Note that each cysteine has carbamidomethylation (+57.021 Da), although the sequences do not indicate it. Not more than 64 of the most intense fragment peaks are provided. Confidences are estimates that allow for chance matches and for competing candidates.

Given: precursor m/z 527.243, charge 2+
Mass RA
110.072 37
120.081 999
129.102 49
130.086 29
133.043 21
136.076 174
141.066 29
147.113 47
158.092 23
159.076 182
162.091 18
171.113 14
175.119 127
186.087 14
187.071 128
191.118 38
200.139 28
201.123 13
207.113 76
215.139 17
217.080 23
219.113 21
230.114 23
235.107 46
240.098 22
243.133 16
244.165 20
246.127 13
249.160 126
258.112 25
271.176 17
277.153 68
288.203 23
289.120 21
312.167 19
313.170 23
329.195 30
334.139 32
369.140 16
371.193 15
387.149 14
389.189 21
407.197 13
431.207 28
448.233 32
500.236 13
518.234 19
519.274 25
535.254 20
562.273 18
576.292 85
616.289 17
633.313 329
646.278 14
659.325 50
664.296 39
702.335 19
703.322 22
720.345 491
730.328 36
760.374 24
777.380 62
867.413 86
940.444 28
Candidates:
1) DAFSGGACLR	very high
Elemental formula: C43H68N14O15S; Explained intensity: 70%; Bonds covered: 8 of 9; Residues the ladder does not order: D1-A2
Matched peaks: 175.119 is y1, 288.203 is y2, 448.233 is y3, 519.274 is y4, 576.292 is y5, 633.313 is y6, 720.345 is y7, 867.413 is y8, 187.071 is b2, 334.139 is b3, 158.092 is y1-NH3, 271.176 is y2-NH3, 431.207 is y3-NH3, 616.289 is y6-NH3, 702.335 is y7-H2O, 703.322 is y7-NH3, 159.076 is a2, 518.234 is precursor-H2O(2+), 186.087 is int. GGA, 191.118 is int. AF-CO, 207.113 is int. FS-CO, 219.113 is int. AF, 235.107 is int. FS, 120.081 is imm(F), 133.043 is imm(C(cam))

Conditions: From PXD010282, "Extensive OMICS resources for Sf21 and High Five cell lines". The study covers Spodoptera frugiperda and Trichoplusia ni. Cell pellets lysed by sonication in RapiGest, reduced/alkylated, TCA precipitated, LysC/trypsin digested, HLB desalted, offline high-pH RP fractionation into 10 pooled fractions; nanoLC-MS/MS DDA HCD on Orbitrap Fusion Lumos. Conditions of this sample: strain: Sf21; material: cells; extract: tryptic peptides, high pH reversed-phase prefractionated; method: MaxQuant Andromeda peak list, HCD FTMS. Proteins were proteolysed with trypsin. Fragment peaks have been charge-reduced to 1+ wherever their charge could be determined.